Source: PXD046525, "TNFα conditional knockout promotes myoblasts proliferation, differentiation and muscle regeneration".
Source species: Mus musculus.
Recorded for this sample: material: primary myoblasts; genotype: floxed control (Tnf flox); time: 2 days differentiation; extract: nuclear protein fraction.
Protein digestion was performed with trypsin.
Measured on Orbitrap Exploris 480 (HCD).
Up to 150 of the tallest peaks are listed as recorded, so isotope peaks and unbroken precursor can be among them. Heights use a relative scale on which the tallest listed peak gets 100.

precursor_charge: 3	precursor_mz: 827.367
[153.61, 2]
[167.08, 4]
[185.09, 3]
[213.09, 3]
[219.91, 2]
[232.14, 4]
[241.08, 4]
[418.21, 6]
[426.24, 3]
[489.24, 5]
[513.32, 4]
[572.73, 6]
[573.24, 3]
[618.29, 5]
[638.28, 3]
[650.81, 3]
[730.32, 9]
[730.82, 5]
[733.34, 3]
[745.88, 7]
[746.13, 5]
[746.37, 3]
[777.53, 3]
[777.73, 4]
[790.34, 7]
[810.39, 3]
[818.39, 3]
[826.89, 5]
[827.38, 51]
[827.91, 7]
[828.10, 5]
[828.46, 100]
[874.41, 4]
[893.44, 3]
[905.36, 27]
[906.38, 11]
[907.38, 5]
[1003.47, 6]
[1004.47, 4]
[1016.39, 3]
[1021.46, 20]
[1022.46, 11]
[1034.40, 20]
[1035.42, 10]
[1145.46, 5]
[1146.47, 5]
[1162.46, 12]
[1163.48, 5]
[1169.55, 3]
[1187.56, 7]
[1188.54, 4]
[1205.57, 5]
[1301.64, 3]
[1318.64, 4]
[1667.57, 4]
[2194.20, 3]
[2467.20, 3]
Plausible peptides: {"EENPVHSVEPSIQEN[+0.9840]GDEAGEGR": "good"}
Mods: deamidation on N15; Formula: C100H154N30O44; Explained intensity: 44%; Cleavages seen: 10 of 22; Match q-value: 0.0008
Ion assignments:
m/z 167.08: int. PS-H2O
m/z 185.09: int. PS
m/z 232.14: y2
m/z 241.08: b2-H2O
m/z 418.21: y4
m/z 426.24: int. PSIQ
m/z 489.24: y5
m/z 572.73: y11-H2O 2+
m/z 573.24: y11-H2O 2+ isotope
m/z 618.29: y6
m/z 638.28: y12 2+
m/z 650.81: b12-H2O 2+
m/z 730.32: y14 2+
m/z 730.82: y14 2+ isotope
m/z 790.34: y8
m/z 874.41: b8-H2O
m/z 905.36: y9
m/z 1003.47: b9-H2O
m/z 1004.47: b9-H2O isotope
m/z 1016.39: y10-H2O
m/z 1021.46: b9
m/z 1022.46: b9 isotope
m/z 1034.40: y10
m/z 1145.46: y11-NH3
m/z 1162.46: y11
m/z 1187.56: b11-H2O
m/z 1188.54: b11-NH3
m/z 1205.57: b11
m/z 1301.64: b12-NH3
m/z 1318.64: b12